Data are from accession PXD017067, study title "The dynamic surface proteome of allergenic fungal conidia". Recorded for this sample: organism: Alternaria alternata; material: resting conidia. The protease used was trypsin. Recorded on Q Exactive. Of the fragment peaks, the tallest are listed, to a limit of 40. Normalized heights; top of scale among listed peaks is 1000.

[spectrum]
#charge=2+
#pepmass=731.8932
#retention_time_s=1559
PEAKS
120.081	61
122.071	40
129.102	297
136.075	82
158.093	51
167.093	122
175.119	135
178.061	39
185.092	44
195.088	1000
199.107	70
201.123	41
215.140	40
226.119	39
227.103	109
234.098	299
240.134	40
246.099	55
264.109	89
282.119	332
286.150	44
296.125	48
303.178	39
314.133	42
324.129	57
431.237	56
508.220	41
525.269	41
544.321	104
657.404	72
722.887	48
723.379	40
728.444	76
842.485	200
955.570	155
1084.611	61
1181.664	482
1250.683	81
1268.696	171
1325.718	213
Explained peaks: 175.119 = y1; 303.178 = y2; 431.237 = y3; 544.321 = y4; 657.404 = y5; 728.444 = y6; 842.485 = y7; 955.570 = y8; 1084.611 = y9; 1181.664 = y10; 1268.696 = y11; 1325.718 = y12; 195.088 = b2; 282.119 = b3; 508.220 = b5; 158.093 = y1-NH3; 286.150 = y2-NH3; 1250.683 = y11-H2O; 264.109 = b3-H2O; 167.093 = a2; 722.887 = precursor-H2O++; 723.379 = precursor-NH3++; 185.092 = internal-SP; 199.107 = internal-PE-CO; 227.103 = internal-PE; 296.125 = internal-SPE-H2O; 314.133 = internal-SPE; 525.269 = internal-PEINA
Proposed sequence: HGSPEINAILQQR
How sure: high
Modifications: none; Precursor mass error: +2.1 ppm; Bonds covered: 12 of 12; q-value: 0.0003; Protein: geranylgeranyl diphosphate synthase (CC77DRAFT_1075893, A0A177DDR1); Residues: 427-439